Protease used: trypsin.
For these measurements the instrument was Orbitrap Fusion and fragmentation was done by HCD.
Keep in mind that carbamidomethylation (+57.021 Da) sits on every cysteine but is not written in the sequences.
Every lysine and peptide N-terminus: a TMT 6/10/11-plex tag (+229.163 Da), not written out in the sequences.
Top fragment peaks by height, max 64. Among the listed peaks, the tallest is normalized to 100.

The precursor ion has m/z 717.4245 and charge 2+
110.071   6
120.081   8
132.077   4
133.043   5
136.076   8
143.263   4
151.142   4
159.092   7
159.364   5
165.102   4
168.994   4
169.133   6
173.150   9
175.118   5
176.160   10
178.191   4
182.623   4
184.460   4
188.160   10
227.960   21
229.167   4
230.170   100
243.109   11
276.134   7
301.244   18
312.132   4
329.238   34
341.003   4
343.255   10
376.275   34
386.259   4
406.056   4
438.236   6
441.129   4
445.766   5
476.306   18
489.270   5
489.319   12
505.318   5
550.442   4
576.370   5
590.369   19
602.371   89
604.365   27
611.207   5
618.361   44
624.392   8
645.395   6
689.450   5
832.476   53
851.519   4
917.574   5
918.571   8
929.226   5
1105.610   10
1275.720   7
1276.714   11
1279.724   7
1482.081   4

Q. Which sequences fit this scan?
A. VFQIDPEK (prob. 0.99)

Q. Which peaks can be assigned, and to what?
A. [(120.081, "immonium F"), (230.170, "intact tag"), (276.134, "int FQ"), (301.244, "a1"), (329.238, "b1"), (376.275, "y1"), (476.306, "b2"), (505.318, "y2"), (576.370, "a3"), (602.371, "y3"), (604.365, "b3"), (832.476, "b5"), (1105.610, "y7")]

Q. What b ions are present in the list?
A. b1, b2, b3 and b5.